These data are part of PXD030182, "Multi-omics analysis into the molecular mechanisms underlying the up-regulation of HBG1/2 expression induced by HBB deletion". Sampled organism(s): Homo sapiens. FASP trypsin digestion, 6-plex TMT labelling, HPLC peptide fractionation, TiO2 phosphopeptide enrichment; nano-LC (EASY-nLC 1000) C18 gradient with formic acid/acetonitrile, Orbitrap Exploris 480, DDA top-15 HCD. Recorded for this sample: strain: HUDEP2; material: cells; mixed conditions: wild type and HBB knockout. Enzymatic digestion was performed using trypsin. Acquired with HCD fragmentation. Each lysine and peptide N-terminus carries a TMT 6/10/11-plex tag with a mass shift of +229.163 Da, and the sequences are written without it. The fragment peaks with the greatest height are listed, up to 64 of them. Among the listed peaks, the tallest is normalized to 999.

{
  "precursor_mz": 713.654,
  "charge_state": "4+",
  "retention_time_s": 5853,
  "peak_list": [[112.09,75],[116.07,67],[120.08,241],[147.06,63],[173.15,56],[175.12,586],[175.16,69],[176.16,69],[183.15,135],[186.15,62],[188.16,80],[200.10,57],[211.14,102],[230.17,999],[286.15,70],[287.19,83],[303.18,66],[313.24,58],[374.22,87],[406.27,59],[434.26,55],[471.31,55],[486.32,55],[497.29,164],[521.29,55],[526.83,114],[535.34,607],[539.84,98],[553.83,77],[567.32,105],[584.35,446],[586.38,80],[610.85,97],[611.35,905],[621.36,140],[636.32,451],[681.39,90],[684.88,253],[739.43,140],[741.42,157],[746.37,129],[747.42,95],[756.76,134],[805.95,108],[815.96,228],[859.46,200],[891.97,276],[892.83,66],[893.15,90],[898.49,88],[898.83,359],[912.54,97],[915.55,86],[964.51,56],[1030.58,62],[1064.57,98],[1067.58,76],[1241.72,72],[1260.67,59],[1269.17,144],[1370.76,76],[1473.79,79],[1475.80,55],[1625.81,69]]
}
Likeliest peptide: GFSDKLDFLEGDQKPLAQR (very strong)
Modifications: only the fixed ones
Chemical formula: C120[13C]12H210N29[15N]3O37
Theoretical neutral mass: 2850.5848 Da
Bonds covered: 16 of 18
Source protein: Probable rRNA-processing protein EBP2 (EBNA1BP2, Q99848)
Residues: 205-223
Organism: Homo sapiens
Neutral mass: 2850.587 Da
Fragment assignments: 112.09 = imm R-NH3 | 120.08 = imm F | 175.12 = y1 | 183.15 = int. PL-CO | 200.10 = int. AQ | 211.14 = int. PL | 230.17 = tag ion | 286.15 = y2-NH3 | 287.19 = b1 | 303.18 = y2 | 374.22 = y3 | 406.27 = a2 | 434.26 = b2 | 471.31 = y6^2+ | 486.32 = int. QK | 497.29 = b5^2+ | 521.29 = b3 | 526.83 = y7-NH3^2+ | 535.34 = y7^2+ | 553.83 = b6^2+ | 567.32 = y5-NH3 | 584.35 = y5 | 586.38 = int. DKL | 611.35 = b7^2+ | 621.36 = y9^2+ | 636.32 = b4 | 684.88 = b8^2+ | 739.43 = y15^3+ | 741.42 = b9^2+ | 756.76 = b14^3+ | 805.95 = b10^2+ | 815.96 = y12^2+ | 891.97 = b12^2+ | 1241.72 = y9 | 1370.76 = y10